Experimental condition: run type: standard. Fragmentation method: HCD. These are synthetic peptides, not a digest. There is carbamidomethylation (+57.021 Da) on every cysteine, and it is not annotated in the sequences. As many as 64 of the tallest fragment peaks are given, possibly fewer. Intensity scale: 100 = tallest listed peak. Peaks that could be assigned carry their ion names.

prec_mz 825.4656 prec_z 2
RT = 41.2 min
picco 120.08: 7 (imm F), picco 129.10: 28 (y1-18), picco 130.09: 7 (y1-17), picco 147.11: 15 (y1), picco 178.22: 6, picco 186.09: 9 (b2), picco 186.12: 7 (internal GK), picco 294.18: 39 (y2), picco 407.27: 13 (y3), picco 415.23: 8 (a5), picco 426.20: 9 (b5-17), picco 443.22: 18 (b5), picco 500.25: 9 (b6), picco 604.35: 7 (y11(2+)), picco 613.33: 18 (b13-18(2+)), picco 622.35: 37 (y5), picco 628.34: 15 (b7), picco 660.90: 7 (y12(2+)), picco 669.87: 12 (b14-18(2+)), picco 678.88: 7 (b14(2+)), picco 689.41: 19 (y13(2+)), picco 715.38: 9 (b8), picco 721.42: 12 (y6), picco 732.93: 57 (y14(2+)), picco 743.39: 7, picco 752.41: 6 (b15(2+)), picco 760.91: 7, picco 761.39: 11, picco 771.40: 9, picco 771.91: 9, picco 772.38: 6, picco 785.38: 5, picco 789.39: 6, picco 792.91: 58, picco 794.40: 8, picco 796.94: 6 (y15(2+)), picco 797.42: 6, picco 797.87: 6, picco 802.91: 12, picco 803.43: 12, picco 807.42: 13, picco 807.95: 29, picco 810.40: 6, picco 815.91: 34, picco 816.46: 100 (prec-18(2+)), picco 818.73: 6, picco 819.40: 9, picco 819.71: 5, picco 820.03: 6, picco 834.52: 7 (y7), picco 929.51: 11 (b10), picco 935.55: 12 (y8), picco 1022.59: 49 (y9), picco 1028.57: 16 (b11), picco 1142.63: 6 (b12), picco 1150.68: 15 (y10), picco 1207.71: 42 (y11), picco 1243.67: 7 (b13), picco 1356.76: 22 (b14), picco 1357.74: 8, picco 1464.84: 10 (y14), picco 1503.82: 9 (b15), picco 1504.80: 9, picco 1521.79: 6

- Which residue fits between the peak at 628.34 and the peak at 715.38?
  The spacing of 87.04 matches serine (S), whose residue mass is 87.03.

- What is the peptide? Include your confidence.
  GQSGLGKSTLVNTLFK
Reliability: very strong